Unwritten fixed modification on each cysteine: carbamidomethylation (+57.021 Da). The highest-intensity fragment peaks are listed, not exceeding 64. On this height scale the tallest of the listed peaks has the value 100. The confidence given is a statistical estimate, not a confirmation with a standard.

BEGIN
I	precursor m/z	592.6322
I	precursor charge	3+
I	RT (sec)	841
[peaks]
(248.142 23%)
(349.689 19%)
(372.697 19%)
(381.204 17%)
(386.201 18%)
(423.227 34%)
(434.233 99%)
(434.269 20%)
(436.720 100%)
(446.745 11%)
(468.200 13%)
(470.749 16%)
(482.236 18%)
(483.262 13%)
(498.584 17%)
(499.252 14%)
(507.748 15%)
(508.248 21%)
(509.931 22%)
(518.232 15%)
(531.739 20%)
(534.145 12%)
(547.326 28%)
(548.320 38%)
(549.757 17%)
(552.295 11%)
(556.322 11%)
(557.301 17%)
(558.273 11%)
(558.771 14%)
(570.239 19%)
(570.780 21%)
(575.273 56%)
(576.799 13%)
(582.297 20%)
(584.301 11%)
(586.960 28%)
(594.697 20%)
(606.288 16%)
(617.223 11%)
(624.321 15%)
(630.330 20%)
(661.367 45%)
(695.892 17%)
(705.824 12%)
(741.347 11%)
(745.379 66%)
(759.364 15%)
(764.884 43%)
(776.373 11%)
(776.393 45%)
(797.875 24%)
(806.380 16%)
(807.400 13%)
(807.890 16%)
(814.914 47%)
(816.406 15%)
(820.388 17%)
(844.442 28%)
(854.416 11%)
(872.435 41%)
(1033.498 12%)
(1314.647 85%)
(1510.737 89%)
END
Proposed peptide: FTGRPANQQDNITTGR (confidence 99%)
Modified residues: none | Elemental formula: C73H118N26O26 | Calculated monoisotopic mass: 1774.8711 Da | Precursor error: +2.1 ppm | Matched intensity: 51% | Bonds covered: 10 of 15 | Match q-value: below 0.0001 | Protein: CTP synthase (pyrG, Q57D05) | Residues: 78-93 | Order taken from the database: G3-R4, P5-A6, T13-R16
Fragment matches:
| m/z | ion |
|---|---|
| 372.697 | b7++ |
| 434.233 | y4 |
| 436.720 | b8++ |
| 507.748 | y9-H2O++ |
| 508.248 | y9-NH3++ |
| 509.931 | y14+++ |
| 547.326 | y5 |
| 549.757 | b10-NH3++ |
| 558.273 | b10++ |
| 558.771 | b10++ iso1 |
| 586.960 | precursor-NH3+++ |
| 606.288 | b11-H2O++ |
| 630.330 | b6 |
| 661.367 | y6 |
| 759.364 | y7-NH3 |
| 776.393 | y7 |
| 806.380 | y15-NH3++ |
| 814.914 | y15++ |
| 844.442 | a8 |
| 854.416 | b8-H2O |
| 872.435 | b8 |
| 1314.647 | y12 |
| 1510.737 | y14-NH3 |

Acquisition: Organism: Brucella abortus. The sample: material: cell lysate; extract: Strep-tag affinity pull-down of MpcA (MagStrep XT beads). Enzymatic digestion was performed using trypsin. Run on timsTOF Pro.